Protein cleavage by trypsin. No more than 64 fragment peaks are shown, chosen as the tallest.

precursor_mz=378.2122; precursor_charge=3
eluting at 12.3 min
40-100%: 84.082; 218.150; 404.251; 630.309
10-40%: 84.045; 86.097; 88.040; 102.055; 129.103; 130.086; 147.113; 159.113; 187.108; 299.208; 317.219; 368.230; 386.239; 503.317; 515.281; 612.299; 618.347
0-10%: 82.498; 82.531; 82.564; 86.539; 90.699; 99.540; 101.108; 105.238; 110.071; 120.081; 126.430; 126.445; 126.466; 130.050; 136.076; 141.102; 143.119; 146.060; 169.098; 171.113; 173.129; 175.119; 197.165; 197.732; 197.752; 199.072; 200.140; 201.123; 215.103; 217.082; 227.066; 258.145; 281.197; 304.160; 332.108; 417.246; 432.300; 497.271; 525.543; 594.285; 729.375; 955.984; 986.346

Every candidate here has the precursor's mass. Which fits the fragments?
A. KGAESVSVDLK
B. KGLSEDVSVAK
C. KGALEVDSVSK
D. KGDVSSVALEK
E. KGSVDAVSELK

Option B. Matches among the b and y ions: 1 for A, 13 for B, 1 for C, 1 for D and 1 for E.

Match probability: 99%
Annotation:
  84.05 immonium E-H2O
  84.08 immonium K-NH3
  86.10 immonium L/I
  88.04 immonium D
  101.11 a1
  102.06 immonium E
  129.10 y1-H2O
  130.09 y1-NH3
  141.10 b3-H2O^2
  143.12 internal GL-CO
  147.11 y1
  159.11 y3^2
  169.10 b2-NH3
  171.11 internal GL
  187.11 internal VS
  199.07 internal SE-H2O
  200.14 y2-H2O
  201.12 y2-NH3
  215.10 internal DV
  217.08 internal SE
  218.15 y2
  258.15 b5^2
  281.20 b3-H2O
  299.21 b3
  317.22 y3
  332.11 internal SED
  368.23 b4-H2O
  386.24 b4
  404.25 y4
  497.27 b5-H2O
  503.32 y5
  515.28 b5
  612.30 b6-H2O
  618.35 y6
  630.31 b6
  729.38 b7